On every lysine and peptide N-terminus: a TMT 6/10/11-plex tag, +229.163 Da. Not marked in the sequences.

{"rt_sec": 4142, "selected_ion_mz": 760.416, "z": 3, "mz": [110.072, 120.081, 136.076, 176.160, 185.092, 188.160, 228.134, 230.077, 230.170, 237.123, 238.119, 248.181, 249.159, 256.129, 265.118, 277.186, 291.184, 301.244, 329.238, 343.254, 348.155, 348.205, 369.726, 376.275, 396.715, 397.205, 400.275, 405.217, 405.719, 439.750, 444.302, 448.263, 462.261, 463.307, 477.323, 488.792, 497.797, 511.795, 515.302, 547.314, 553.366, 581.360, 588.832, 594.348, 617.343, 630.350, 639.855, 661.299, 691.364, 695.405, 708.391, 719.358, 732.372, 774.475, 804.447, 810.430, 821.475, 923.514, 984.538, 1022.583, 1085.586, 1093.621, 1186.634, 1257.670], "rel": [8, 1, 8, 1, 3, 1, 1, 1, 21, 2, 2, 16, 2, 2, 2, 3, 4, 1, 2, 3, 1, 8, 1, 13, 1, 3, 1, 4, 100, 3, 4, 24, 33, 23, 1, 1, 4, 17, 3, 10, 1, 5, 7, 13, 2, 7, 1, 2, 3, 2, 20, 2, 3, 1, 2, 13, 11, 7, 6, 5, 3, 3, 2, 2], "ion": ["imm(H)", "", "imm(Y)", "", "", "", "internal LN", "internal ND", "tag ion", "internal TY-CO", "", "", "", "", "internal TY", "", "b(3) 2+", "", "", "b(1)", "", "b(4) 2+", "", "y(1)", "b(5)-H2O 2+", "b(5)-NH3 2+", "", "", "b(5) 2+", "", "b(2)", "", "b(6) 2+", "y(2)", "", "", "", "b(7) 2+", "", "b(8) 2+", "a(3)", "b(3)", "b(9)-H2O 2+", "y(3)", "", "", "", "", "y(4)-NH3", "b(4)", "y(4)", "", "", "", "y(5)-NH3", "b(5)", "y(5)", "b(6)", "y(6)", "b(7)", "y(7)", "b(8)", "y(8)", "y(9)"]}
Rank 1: LTHNDIVATTYLNMSK, 99%
Modifications: only the fixed ones
Elemental formula: C95[13C]8H169N23[15N]2O30S
Calculated mass: 2278.2397 Da
From protein: Dysferlin (DYSF, A0A9L0R8C2)
Location: 756-771
Measured neutral mass: 2278.226 Da

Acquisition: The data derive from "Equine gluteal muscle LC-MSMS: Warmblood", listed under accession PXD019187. The sample originates from Equus caballus. Sample conditions: strain: Warmblood; material: gluteus medius muscle; mixed groups: myofibrillar myopathy and control horses in one TMT10 set; extract: RIPA buffer protein extract, tryptic peptides. Proteolysis: trypsin. Spectra were acquired on Q Exactive HF.